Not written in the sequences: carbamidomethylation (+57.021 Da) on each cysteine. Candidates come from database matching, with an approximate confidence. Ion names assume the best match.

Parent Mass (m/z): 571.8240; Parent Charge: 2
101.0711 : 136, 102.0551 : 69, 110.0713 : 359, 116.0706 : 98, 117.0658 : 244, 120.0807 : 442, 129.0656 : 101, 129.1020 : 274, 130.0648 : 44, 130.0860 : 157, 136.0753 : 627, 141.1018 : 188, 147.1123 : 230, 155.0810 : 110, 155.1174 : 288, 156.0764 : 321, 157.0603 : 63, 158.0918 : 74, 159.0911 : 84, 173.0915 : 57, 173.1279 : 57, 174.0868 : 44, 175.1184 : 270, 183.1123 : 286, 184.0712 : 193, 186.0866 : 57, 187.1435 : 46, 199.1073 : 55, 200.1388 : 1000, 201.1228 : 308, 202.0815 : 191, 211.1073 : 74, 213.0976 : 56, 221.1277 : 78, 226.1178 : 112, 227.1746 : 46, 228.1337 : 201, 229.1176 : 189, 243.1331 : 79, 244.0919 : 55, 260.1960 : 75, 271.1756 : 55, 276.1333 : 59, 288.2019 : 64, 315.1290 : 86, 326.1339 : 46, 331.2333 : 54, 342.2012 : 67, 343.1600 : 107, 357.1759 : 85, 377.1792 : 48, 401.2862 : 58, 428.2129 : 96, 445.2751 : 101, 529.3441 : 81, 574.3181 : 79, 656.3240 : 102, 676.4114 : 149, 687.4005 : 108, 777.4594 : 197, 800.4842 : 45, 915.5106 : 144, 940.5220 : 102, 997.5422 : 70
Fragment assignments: {"E immonium": 102.0551, "y(1)-18": 129.1020, "y(1)-17": 130.0860, "y(1)": 147.1123, "a(2)": 200.1388, "b(2)-17": 211.1073, "b(2)": 228.1337, "y(2)": 260.1960, "internal ENA": 315.1290, "b(3)-17": 326.1339, "y(3)": 331.2333, "internal IDI": 342.2012, "b(3)": 343.1600, "internal LEN": 357.1759, "internal LENA": 428.2129, "y(4)": 445.2751, "y(5)": 574.3181, "y(6)": 687.4005, "y(7)": 800.4842, "y(8)": 915.5106}
Top hit: NIDILENAIK
Estimated probability: 0.99
Lower-ranked matches: -
Elemental formula: C50H87N13O17; Calculated mass: 1141.6343 Da; Matched intensity: 33%; Bond coverage: 8 of 9; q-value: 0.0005; Protein: Similar to Vanin-3 (Predicted) (Vnn3, A6JUN4); Species: Rattus norvegicus; Residues whose order the peaks leave open: N1-I2

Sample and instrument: The material is from Rattus norvegicus. Recorded for this sample: method: nanoLC-MS/MS, data-dependent acquisition, label-free. The enzyme used for digestion was trypsin.